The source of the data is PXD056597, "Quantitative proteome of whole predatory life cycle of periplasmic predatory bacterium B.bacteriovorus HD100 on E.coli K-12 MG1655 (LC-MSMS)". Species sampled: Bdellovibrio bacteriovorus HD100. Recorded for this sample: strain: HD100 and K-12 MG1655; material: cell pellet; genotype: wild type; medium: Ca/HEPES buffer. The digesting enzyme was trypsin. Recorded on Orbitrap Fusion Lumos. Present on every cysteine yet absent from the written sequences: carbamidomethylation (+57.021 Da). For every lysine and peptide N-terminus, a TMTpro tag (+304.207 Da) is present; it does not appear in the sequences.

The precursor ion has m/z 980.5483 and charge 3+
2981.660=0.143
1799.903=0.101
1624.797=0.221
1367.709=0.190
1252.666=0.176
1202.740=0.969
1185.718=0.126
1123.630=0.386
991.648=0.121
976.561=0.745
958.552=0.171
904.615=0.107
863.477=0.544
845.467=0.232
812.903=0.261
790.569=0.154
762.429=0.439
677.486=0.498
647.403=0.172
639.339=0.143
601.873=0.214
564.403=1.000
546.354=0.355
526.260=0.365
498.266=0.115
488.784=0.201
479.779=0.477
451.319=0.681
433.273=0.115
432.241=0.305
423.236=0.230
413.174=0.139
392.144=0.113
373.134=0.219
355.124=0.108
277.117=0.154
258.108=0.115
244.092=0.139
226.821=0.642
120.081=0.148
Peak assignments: 451.319: y1 +K; 564.403: y2 +L; 677.486: y3 +I; 790.569: y4 +L; 904.615: y5 +N; 991.648: y6 +S; 1202.740: y8 +PN; 601.873: y8 2+; 433.273: b2 +GA; 546.354: b3 +I; 647.403: b4 +T; 762.429: b5 +D; 863.477: b6 +T; 976.561: b7 +L; 1123.630: b8 +F; 1252.666: b9 +E; 1367.709: b10 +D; 1624.797: b12 +QE; 1185.718: y8-NH3; 845.467: b6-H2O; 958.552: b7-H2O; 244.092: internal-DQ; 258.108: internal-QE; 277.117: internal-FE; 355.124: internal-EDQ-H2O; 373.134: internal-EDQ; 392.144: internal-FED; 413.174: internal-PNSN; 526.260: internal-PNSNL; 120.081: imm(F)
Possible sequences:
* GAITDTLFEDQEIPNSNLILK: secure, 99%
Calculated monoisotopic mass: 2938.6148 Da
Error: +2.8 ppm
Explained intensity: 78%
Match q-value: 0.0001
Species: Bdellovibrio bacteriovorus
Observed mass: 2938.623 Da
Order not shown by the fragments: G1-A2, Q11-E12, P14-N15